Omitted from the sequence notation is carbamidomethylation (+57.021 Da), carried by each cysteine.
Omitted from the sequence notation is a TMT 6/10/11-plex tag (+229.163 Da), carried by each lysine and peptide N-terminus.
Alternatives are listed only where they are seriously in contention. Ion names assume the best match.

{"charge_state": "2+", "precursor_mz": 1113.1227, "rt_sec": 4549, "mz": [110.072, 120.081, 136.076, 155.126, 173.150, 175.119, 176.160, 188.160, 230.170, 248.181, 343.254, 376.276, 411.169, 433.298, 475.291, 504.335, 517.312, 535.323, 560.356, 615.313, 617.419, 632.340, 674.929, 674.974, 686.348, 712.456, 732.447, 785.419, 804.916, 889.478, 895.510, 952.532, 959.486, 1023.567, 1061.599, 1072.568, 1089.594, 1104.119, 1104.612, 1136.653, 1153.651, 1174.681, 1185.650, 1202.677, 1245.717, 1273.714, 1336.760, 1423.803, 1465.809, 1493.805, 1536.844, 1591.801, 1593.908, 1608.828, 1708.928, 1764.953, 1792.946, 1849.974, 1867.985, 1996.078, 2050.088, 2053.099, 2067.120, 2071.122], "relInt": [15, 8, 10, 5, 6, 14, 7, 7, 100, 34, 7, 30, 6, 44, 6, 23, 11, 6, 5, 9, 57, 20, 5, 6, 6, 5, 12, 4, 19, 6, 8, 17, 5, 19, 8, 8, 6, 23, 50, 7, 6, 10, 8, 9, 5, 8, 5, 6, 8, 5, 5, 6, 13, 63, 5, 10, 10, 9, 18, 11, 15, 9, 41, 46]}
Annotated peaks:
y1 +K: 376.276
y2 +G: 433.298
y3 +A: 504.335
y4 +L: 617.419
y5 +D: 732.447
y6 +Y: 895.510
y7 +G: 952.532
y8 +A: 1023.567
y9 +I: 1136.653
y11 +SL: 1336.760
y12 +S: 1423.803
y14 +AV: 1593.908
y15 +D: 1708.928
b2 +MR: 517.312
b3 +D: 632.340
b6 +AVS: 889.478
b8 +SL: 1089.594
b9 +I: 1202.677
b10 +A: 1273.714
b12 +GY: 1493.805
b13 +D: 1608.828
b13++: 804.916
b15 +LA: 1792.946
b16 +G: 1849.974
b3-NH3: 615.313
b4-NH3: 686.348
b5-NH3: 785.419
b7-NH3: 959.486
b8-NH3: 1072.568
b9-NH3: 1185.650
b13-NH3: 1591.801
a8: 1061.599
a9: 1174.681
a10: 1245.717
a12: 1465.809
a15: 1764.953
precursor-H2O++: 1104.119
precursor-NH3++: 1104.612
immonium Y: 136.076
whole tag: 230.170
Best match: MRDAVSSLIAGYDLAGK
Match confidence: 99%
Mods: only the fixed ones
Theoretical neutral mass: 2224.2291 Da
Mass error: +0.8 ppm
Intensity explained: 70%
Bonds covered: 13 of 16
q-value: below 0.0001
From protein: Allophycocyanin, beta subunit (apcF, O50209)
Protein positions: 1-17

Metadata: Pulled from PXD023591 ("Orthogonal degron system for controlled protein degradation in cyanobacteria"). This one is from Synechococcus elongatus PCC 7942 = FACHB-805. Sample conditions: strain: PCC 7942; method: TMT labelling, nanoLC-MS/MS Q Exactive HF-X, HCD DDA; mixed conditions: uninduced, 2 h induced, 4 h induced degron system (3 replicates each). Enzymatic digestion was performed using trypsin.